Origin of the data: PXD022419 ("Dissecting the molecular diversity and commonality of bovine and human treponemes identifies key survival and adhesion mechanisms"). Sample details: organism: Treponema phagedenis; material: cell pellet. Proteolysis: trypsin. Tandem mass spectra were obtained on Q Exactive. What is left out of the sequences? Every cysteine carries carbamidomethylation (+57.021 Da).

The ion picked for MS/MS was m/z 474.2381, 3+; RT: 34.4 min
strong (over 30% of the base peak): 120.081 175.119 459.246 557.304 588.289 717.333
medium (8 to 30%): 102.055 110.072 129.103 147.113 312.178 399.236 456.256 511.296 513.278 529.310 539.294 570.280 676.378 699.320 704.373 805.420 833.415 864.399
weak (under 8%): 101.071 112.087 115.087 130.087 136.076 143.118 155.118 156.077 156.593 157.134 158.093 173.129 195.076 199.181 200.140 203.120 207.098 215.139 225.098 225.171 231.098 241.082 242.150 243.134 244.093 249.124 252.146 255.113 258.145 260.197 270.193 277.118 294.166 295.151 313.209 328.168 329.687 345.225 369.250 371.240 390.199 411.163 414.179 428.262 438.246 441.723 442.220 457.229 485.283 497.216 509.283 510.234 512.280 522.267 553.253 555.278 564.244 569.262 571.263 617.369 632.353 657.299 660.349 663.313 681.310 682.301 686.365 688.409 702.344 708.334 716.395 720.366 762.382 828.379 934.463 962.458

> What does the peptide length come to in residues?
Number of residues: 11.

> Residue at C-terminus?
It is arginine (R).

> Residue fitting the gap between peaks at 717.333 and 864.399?
It works out to 147.066, which fits phenylalanine (F) (residue mass 147.068).

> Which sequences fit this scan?
* RLEGTFEEFHR (99%)

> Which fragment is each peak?
102.055	E immonium
110.072	H immonium
112.087	R-17 immonium
120.081	F immonium
156.593	y2^2
158.093	y1-17
175.119	y1
215.139	int LE-28
243.134	int LE
249.124	int TF
270.193	b2
277.118	int FE
294.166	y2-18
295.151	y2-17
312.178	y2
371.240	a3
399.236	b3
414.179	int EFH
428.262	a4
438.246	b4-18
442.220	y3-17
456.256	b4
459.246	y3
529.310	a5
539.294	b5-18
557.304	b5
570.280	y4-18
571.263	y4-17
588.289	y4
676.378	a6
686.365	b6-18
699.320	y5-18
704.373	b6
717.333	y5
805.420	a7
833.415	b7
864.399	y6
934.463	a8
962.458	b8

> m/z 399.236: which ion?
What appears at m/z 399.236 is b3, namely the first 3 residues (RLE), charge 1+.